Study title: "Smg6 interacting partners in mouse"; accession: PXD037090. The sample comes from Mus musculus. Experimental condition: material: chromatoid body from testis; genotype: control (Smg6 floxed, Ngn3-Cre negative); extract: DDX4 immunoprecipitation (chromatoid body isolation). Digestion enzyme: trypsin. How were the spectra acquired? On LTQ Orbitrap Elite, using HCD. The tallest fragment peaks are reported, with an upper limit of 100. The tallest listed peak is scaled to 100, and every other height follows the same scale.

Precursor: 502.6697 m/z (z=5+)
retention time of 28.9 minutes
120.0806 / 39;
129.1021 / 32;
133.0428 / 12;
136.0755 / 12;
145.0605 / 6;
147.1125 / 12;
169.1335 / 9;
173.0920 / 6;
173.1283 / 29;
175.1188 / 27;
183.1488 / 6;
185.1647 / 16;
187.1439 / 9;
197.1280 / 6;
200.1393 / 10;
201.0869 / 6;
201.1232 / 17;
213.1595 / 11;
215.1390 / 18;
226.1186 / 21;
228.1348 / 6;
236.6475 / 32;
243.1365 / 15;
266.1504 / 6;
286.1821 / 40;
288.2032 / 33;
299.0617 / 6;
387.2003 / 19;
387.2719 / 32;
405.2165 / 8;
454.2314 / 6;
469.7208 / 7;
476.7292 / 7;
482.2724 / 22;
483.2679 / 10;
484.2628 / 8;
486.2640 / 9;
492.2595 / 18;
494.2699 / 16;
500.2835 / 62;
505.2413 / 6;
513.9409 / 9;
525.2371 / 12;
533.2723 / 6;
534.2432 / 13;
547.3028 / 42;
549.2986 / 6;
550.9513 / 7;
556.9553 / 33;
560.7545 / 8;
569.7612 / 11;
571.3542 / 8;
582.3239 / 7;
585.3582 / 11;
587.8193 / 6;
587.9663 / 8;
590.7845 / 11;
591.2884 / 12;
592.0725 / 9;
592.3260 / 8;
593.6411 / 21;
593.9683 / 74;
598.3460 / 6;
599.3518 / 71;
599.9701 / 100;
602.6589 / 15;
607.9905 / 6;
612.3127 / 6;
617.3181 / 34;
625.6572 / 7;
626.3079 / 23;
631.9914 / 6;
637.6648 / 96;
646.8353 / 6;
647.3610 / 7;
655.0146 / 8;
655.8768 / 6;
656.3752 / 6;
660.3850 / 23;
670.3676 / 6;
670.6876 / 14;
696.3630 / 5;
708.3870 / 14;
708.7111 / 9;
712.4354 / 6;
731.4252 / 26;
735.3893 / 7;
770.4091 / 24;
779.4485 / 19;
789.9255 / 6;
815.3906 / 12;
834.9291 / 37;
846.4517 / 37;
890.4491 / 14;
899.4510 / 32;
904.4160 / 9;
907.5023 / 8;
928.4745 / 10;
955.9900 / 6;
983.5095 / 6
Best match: GSNKLVIEEAERSIHDALC(cam)VIR
Confidence: 99%
Calculated monoisotopic mass: 2508.3119 Da | Matched intensity: 60% | Backbone bonds with an ion: 16 of 21 | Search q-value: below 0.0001 | Protein: T-complex protein 1 subunit delta (Cct4, P80315) | Species: Mus musculus | Order not shown by the fragments: G1-S2, N3-K4, A10-E11, R12-I14
Identified fragments:
175.1188,y1
288.2032,y2
387.2719,y3
547.3028,y4
660.3850,y5
731.4252,y6
846.4517,y7
983.5095,y8
492.2595,y8++
670.3676,y11++
770.4091,y13++
513.9409,y13+++
834.9291,y14++
556.9553,y14+++
899.4510,y15++
599.9701,y15+++
955.9900,y16++
637.6648,y16+++
670.6876,y17+++
708.3870,y18+++
145.0605,b2
387.2003,b4
500.2835,b5
599.3518,b6
712.4354,b7
593.6411,b16+++
617.3181,b17+++
655.0146,b18+++
890.4491,y15-H2O++
482.2724,b5-H2O
582.3239,b6-NH3
571.3542,a6
173.0920,EA-CO internal
173.1283,SI-CO internal
185.1647,LV-CO internal
201.0869,EA internal
201.1232,SI internal
213.1595,LV internal
215.1390,IE-CO internal
243.1365,IE internal
486.2640,ERSI internal
133.0428,immonium C(cam)